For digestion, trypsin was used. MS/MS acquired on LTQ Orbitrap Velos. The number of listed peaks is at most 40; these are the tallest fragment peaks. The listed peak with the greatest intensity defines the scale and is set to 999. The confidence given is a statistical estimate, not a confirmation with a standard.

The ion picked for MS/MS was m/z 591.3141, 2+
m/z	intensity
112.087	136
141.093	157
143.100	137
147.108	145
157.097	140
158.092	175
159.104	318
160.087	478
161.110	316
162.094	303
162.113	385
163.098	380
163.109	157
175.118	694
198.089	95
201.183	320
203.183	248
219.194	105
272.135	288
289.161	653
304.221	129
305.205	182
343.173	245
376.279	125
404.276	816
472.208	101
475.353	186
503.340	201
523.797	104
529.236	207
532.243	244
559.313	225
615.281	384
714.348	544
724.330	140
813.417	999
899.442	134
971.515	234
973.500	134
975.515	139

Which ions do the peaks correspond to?
112.09: Imm-R-NH3; 158.09: y1-NH3+; 175.12: y1+; 272.14: y2-NH3+; 289.16: y2+; 376.28: a1+; 404.28: b1+; 475.35: a2+; 503.34: b2+; 532.24: y4+; 559.31: prec-CH4SO++; 615.28: y5-CH4SO+; 714.35: y6-CH4SO+

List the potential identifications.
[+304.2054]-VVM[+15.9949]NENR, probability 0.98

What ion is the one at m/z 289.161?
It is y2+ at m/z 289.161: the last 2 residues (NR), charge 1+.

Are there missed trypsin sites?
Missed sites: 0.

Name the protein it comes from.
Uncharacterized protein (PTTT1_LOCUS41998, A0A8J9SC95), residues 137 to 143.

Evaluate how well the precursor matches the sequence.
Expected m/z 591.3161; deviation -3.4 ppm.